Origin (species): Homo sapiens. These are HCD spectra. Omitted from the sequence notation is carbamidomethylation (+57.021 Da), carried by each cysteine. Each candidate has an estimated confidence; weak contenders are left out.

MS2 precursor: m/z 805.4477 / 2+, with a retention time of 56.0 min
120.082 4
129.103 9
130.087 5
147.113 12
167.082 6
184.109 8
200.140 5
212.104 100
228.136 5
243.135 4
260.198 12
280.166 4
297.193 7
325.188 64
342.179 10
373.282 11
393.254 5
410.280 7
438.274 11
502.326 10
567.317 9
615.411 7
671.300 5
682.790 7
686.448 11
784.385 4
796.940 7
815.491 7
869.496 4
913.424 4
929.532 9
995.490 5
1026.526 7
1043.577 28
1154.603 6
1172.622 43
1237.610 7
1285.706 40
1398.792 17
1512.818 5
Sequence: PNILENNEALELLK
ID confidence: 99%
Modified residues: none; Share of listed intensity explained: 88%; Backbone bonds with an ion: 12 of 13
Explained peaks:
129.103 → y1-H2O
130.087 → y1-NH3
147.113 → y1
184.109 → a2
200.140 → internal NI-CO
212.104 → b2
228.136 → internal NI
243.135 → internal LE
260.198 → y2
297.193 → a3
325.188 → b3
373.282 → y3
410.280 → a4
438.274 → b4
502.326 → y4
567.317 → b5
615.411 → y5
686.448 → y6
796.940 → parent-NH3²⁺
815.491 → y7
929.532 → y8
995.490 → b9
1043.577 → y9
1154.603 → y10-H2O
1172.622 → y10
1237.610 → b11
1285.706 → y11
1398.792 → y12